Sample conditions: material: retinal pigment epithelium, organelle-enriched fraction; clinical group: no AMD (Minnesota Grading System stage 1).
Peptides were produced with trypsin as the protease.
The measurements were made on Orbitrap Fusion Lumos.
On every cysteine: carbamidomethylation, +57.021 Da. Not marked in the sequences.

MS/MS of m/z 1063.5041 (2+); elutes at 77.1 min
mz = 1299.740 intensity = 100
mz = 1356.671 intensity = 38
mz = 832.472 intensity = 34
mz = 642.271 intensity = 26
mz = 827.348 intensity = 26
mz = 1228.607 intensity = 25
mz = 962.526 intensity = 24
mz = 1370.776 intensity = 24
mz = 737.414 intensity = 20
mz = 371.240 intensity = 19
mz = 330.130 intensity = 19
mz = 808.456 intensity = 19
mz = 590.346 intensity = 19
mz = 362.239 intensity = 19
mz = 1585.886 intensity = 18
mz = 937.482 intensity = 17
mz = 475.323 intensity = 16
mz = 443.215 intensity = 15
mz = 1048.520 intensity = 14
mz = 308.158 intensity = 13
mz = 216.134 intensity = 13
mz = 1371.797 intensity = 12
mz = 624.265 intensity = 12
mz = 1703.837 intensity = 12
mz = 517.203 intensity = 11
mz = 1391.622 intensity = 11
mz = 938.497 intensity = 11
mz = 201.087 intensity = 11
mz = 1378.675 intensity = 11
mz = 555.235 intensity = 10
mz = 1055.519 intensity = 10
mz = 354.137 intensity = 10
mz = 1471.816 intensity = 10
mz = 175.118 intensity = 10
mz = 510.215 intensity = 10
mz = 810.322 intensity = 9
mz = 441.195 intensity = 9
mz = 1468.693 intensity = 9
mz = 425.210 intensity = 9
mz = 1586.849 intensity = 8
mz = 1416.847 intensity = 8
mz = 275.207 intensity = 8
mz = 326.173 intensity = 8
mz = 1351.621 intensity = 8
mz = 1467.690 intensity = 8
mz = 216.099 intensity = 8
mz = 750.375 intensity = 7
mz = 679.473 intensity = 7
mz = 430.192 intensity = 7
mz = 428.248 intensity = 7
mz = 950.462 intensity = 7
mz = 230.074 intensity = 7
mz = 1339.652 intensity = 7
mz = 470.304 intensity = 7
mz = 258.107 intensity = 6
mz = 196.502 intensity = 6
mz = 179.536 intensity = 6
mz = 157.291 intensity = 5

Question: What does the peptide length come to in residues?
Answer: Residue count: 19.

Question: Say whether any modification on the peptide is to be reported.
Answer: Yes. Modification(s): cyclisation to pyroglutamate on the N-terminus.

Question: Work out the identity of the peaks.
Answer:
275.207,y2
308.158,b3-18
326.173,b3
362.239,y3
430.192,internal IDNS
441.195,b4
475.323,y4
555.235,b5
590.346,y5
624.265,b6-18
642.271,b6
737.414,y6
808.456,y7
810.322,b8-17
827.348,b8
937.482,y8
1048.520,y9-17
1228.607,y10
1339.652,y12-17
1356.671,y12
1467.690,y13-17
1468.693,y13-17 13C

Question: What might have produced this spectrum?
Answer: [Gln->pyro-Glu]-QTIDNSQGAYQEAFDISKK 0.99

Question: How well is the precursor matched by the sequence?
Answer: Calculated m/z: 1063.5055; error: -1.3 ppm.

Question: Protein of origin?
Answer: 14-3-3 protein theta (YWHAQ, P27348), residues 140 to 158.